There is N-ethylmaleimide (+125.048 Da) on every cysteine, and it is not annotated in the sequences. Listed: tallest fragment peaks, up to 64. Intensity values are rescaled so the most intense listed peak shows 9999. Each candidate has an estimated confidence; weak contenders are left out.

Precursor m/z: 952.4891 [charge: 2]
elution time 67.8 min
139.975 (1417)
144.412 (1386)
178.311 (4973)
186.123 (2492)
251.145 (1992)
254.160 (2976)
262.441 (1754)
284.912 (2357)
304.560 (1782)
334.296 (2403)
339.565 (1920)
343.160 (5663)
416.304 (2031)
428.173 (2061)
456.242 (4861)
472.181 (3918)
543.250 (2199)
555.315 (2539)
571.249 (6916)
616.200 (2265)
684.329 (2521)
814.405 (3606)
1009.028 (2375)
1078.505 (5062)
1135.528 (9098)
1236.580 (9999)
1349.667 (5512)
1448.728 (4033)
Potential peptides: {"NVEIVITGPYESVEQAR": "90%"}
Bond coverage: 6 of 16
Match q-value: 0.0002
Annotated peaks: 1236.58 y11 | 1135.53 y10 | 343.16 b3 | 1349.67 y12 | 1078.51 y9 | 456.24 b4 | 1448.73 y13 | 555.32 b5 | 186.12 a2

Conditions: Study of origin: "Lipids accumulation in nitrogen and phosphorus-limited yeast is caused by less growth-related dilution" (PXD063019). Species listed for the study: Yarrowia lipolytica and Rhodotorula toruloides. Conditions of this sample: strain: IFO0880; material: cells; method: label-free data-dependent acquisition, Orbitrap Fusion Lumos. For digestion, trypsin was used. Fragmentation: HCD.